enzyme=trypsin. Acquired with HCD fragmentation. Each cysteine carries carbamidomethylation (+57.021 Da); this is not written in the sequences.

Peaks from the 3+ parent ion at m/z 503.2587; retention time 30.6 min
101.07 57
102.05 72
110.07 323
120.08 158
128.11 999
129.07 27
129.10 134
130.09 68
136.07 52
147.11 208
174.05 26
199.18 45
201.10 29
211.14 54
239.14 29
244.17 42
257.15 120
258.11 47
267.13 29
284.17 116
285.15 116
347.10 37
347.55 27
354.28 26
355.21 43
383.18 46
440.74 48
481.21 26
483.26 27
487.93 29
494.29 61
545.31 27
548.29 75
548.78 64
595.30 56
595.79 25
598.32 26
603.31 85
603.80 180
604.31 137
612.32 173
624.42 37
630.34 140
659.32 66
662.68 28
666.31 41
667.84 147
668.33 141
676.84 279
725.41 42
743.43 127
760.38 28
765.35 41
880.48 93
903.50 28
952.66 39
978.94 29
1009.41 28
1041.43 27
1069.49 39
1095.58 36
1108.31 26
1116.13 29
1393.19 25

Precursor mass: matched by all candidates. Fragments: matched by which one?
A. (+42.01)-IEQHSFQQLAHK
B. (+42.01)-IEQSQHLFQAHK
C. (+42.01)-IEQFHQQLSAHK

Selected: B, (+42.01)-IEQSQHLFQAHK. Matched b and y ions: 8 for A, 15 for B and 8 for C.

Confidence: very high, 99%
Interpreted peaks:
- 128.11: a1
- 110.07: immonium H
- 676.84: y11++
- 147.11: y1
- 603.80: b10-H2O++
- 612.32: y10++
- 120.08: immonium F
- 667.84: y11-H2O++
- 668.33: y11-NH3++
- 630.34: y5
- 129.10: y1-H2O
- 743.43: y6
- 257.15: a2
- 284.17: y2
- 285.15: b2
- 880.48: y7
- 603.31: y10-H2O++
- 548.29: y9++
- 102.05: immonium E
- 130.09: y1-NH3
- 101.07: immonium Q
- 440.74: y7++
- 258.11: internal-EQ
- 383.18: b6++
- 355.21: y3
- 765.35: b6
- 1095.58: y9
- 267.13: b2-H2O
- 483.26: y4
- 481.21: internal-QSQH